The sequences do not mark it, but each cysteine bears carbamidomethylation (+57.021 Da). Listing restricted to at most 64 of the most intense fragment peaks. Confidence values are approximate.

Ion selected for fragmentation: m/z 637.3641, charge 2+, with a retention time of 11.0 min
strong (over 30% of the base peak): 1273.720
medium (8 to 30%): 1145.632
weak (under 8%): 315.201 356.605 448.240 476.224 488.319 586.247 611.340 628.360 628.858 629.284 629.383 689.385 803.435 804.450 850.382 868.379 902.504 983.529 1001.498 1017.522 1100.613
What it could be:
1. KKDVNGAISSVR, 0.90
Modifications: none | Theoretical neutral mass: 1272.7150 Da | Mass error: -1.1 ppm | Explained intensity: 86% | Bonds covered: 5 of 11 | Measured neutral mass: 1272.714 Da | Order taken from the database: G6-R12
What each peak is:
* 689.385 = y7
* 803.435 = y8
* 902.504 = y9
* 1017.522 = y10
* 1145.632 = y11
* 983.529 = b10-NH3
* 628.360 = precursor-H2O^2+
* 628.858 = precursor-NH3^2+
* 1273.720 = precursor

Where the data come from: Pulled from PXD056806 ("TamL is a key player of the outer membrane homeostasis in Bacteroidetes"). organism=Flavobacterium johnsoniae. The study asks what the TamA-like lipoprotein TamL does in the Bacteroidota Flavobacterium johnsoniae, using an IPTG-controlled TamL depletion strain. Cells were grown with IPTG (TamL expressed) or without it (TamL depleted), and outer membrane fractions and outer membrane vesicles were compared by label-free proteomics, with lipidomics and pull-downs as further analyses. The sample: medium: CYE medium. Cleaved with trypsin. Instrument = timsTOF Pro.